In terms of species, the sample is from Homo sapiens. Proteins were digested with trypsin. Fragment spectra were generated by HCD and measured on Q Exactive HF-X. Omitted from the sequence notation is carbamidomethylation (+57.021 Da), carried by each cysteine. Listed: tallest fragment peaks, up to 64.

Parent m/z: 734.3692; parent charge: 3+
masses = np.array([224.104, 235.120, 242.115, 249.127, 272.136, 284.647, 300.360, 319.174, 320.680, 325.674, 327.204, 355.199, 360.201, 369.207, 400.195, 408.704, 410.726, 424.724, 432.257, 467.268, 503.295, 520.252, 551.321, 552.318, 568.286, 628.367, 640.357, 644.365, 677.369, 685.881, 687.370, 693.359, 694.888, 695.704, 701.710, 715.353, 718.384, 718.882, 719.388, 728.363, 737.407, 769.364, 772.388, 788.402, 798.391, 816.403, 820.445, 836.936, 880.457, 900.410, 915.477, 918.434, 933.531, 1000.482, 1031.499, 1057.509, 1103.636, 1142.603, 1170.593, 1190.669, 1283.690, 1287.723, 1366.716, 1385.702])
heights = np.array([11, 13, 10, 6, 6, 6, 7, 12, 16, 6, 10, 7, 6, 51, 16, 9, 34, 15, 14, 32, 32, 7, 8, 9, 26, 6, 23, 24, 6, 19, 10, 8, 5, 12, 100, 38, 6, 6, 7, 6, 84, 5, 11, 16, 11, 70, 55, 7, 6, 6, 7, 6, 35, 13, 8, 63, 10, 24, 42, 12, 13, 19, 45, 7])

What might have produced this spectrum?
RDQPAFTPSGILT(+79.97)PHALGSR, confident, 99%

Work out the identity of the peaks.
| m/z | ion |
|---|---|
| 319.17 | y3 |
| 432.26 | y4 |
| 503.30 | y5 |
| 640.36 | y6 |
| 320.68 | y6 2+ |
| 737.41 | y7 |
| 369.21 | y7 2+ |
| 1031.50 | y9 |
| 1385.70 | y13 |
| 693.36 | y13 2+ |
| 272.14 | b2 |
| 400.20 | b3 |
| 249.13 | b4 2+ |
| 568.29 | b5 |
| 284.65 | b5 2+ |
| 715.35 | b6 |
| 816.40 | b7 |
| 408.70 | b7 2+ |
| 1000.48 | b9 |
| 1057.51 | b10 |
| 1170.59 | b11 |
| 1283.69 | b12 |
| 719.39 | y7-H2O |
| 360.20 | y7-H2O 2+ |
| 820.45 | y8-H3PO4 |
| 900.41 | y8-H2O |
| 410.73 | y8-H3PO4 2+ |
| 933.53 | y9-H3PO4 |
| 467.27 | y9-H3PO4 2+ |
| 1103.64 | y11-H3PO4 |
| 552.32 | y11-H3PO4 2+ |
| 1190.67 | y12-H3PO4 |
| 1287.72 | y13-H3PO4 |
| 644.37 | y13-H3PO4 2+ |
| 694.89 | y14-H3PO4 2+ |
| 798.39 | b7-H2O |
| 520.25 | b10-H2O 2+ |
| 1366.72 | b13-H3PO4 |
| 788.40 | a7 |
| 1142.60 | a11 |
| 701.71 | precursor-H3PO4 3+ |
| 728.36 | precursor-H2O 3+ |
| 224.10 | internal PSG-H2O |
| 235.12 | internal PH |
| 242.12 | internal PSG |
| 355.20 | internal PSGI |

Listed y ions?
y3, y4, y5, y6, y7, y9 and y13.